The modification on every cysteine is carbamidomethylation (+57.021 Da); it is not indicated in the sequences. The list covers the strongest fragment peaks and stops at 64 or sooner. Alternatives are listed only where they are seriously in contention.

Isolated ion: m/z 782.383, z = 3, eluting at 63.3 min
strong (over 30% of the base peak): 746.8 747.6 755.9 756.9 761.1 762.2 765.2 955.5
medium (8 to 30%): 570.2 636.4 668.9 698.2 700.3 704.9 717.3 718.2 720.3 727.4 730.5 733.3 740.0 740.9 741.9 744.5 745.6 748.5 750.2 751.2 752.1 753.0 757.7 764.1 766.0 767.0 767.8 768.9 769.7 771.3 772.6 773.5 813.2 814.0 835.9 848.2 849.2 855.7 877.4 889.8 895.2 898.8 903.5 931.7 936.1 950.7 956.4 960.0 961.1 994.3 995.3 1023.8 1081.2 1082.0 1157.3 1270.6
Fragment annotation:
y11++ 636.4
b6 720.3
y15++ 895.2
y17++ 1023.8
y18++ 1081.2
Potential peptides:
* LADEQYQLLSSAHAVEMFHR (0.98)
Modified residues: none; Calculated monoisotopic mass: 2344.1270 Da; Backbone bonds with an ion: 5 of 19; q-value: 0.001; Observed mass: 2344.127 Da

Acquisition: Protease for the digest: trypsin. Peptides were fragmented with CID. Fragment tolerance: 0.5 m/z.